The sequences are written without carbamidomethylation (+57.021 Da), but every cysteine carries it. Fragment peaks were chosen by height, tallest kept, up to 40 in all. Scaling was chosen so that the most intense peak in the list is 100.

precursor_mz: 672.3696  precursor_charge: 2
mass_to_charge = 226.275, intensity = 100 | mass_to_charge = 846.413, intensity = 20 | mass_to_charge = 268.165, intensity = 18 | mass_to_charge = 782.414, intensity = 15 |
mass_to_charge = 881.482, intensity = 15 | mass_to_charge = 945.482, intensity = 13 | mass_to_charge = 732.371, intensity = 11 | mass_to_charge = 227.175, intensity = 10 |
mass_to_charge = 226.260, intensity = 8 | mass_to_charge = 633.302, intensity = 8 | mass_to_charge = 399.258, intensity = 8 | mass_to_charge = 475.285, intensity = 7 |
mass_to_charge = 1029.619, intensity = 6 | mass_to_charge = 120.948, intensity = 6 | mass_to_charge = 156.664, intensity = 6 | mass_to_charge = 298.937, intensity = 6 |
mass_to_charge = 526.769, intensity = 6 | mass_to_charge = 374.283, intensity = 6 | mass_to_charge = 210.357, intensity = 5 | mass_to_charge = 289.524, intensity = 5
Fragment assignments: 633.30 y5; 732.37 y6 +V; 846.41 y7 +N; 945.48 y8 +V; 399.26 b4; 782.41 y7-CH4SO; 881.48 y8-CH4SO; 268.17 b3-H2O
Assignment: ATLLVNVDPVM[+15.9949]R (very likely)
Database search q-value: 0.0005
Protein's organism: Chlamydomonas reinhardtii
Observed mass: 1342.725 Da
Order taken from the database: A1-L4, D8-R12

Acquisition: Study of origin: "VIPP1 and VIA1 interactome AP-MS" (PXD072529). The study's record names Synechocystis sp. PCC 6803 and Chlamydomonas reinhardtii. For digestion, trypsin was used. Precursors were fragmented using HCD.